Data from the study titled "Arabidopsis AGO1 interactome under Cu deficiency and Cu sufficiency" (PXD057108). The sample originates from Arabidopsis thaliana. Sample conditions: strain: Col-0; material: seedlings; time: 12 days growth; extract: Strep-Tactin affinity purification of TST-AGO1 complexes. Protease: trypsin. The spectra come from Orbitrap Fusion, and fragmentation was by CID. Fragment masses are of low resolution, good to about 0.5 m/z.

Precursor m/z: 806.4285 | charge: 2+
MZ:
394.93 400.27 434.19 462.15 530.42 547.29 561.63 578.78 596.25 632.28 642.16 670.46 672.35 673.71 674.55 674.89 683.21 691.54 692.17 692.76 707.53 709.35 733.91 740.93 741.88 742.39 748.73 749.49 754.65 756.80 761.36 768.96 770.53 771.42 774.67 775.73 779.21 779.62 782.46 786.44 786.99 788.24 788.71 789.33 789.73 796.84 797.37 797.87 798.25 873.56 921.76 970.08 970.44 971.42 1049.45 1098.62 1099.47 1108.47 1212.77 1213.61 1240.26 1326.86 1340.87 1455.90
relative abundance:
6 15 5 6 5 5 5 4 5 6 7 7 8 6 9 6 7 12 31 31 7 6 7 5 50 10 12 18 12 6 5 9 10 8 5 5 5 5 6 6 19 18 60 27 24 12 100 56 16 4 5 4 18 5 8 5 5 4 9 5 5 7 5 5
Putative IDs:
1. EREVQPSLGSEKPR (prob. 99%)
Modified residues: none
Calculated monoisotopic mass: 1610.8376 Da
Observed mass: 1610.842 Da
Residues whose order the peaks leave open: E3-V4, L8-E11, P13-R14
Peak assignments:
precursor-H2O^2 797.37
y13^2 741.88
y9 970.44
y3 400.27
b11 1212.77
b5 642.16
y12 1326.86
y7 786.44
y9+i 971.42
b12 1340.87
y10 1098.62
b11+i 1213.61
y8 873.56